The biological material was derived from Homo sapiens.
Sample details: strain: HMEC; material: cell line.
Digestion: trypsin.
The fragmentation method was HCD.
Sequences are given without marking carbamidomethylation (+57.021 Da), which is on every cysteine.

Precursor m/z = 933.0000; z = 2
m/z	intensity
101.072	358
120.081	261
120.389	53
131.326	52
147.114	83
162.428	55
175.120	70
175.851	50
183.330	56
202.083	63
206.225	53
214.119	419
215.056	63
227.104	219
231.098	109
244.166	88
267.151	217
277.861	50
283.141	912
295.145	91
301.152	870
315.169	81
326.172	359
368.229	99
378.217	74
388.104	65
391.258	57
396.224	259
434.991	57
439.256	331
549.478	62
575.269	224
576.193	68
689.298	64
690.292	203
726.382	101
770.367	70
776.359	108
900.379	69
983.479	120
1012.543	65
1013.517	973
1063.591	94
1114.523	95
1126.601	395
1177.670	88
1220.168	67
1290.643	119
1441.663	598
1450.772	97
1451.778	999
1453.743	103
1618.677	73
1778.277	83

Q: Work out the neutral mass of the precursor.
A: Applying (m/z − 1.00728) × 2 yields 1863.985 Da.

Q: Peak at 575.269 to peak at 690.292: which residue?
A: Spacing 115.023 -> asparagine (N) with deamidation, residue mass 115.027.

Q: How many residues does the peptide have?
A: Residue count: 17.

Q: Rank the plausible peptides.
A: VNSLPEVLPILN[Deamidated]SDEPK [99%]

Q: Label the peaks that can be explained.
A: 147.114 (y1) | 202.083 (internal NS) | 214.119 (b2) | 227.104 (internal PE) | 244.166 (y2) | 283.141 (b3-H2O) | 301.152 (b3) | 315.169 (internal NSL) | 326.172 (internal PEV) | 396.224 (b4-H2O) | 439.256 (internal LPEV) | 575.269 (y5) | 690.292 (y6) | 726.382 (y13++) | 1013.517 (y9) | 1126.601 (y10) | 1451.778 (y13)

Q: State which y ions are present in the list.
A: y1, y2, y5, y6, y9, y10 and y13.